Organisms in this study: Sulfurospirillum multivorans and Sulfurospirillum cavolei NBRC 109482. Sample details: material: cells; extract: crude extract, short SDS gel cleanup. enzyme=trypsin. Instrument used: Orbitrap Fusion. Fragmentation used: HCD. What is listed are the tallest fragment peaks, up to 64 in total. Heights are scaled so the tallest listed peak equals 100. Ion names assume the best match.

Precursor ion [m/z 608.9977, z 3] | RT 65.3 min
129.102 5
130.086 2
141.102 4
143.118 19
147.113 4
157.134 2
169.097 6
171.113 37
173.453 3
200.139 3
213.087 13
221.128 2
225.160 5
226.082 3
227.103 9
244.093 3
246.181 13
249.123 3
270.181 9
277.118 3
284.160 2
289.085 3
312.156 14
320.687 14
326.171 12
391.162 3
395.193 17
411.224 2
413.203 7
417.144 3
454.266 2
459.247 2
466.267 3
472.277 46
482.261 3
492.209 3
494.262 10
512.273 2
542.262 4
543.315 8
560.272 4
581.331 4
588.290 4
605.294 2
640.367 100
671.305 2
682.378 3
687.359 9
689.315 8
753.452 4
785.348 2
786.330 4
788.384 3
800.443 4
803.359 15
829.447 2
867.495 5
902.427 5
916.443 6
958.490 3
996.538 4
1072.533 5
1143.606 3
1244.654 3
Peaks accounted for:
ion	m/z
y1-H2O	129.102
y1-NH3	130.086
int PA-CO	141.102
a2	143.118
y1	147.113
int PA	169.097
b2	171.113
int PD	213.087
int TF-CO	221.128
int EN-H2O	226.082
int PE	227.103
int EN	244.093
y2	246.181
int TF	249.123
b3	270.181
int FE	277.118
int VPD	312.156
y6++	320.687
int PEV	326.171
int FEN	391.162
int PAPE	395.193
int VVPD	411.224
int PDVT	413.203
y4-H2O	454.266
y4	472.277
b5	482.261
int TFEN	492.209
int PAPEV	494.262
y5	543.315
int PDVTF	560.272
b6	581.331
y6	640.367
b7	682.378
int PDVTFE	689.315
y7	753.452
b8	829.447
y8	867.495
b9	958.490
y9	996.538
b10	1072.533
y10	1143.606
y11	1244.654
Assignment: AVVPDVTFENIPAPEVK (secure, 99%)
PTMs: none
Elemental formula: C84H133N19O26
Precursor error: +2.4 ppm
Matched intensity: 83%
Protein match: Hydrogenase-4 component A, iron-sulfur cluster containing subunit (hyfA, A0AA86ANB0)
Observed mass: 1823.971 Da
Residues whose order the peaks leave open: A1-V2, P4-D5, P14-E15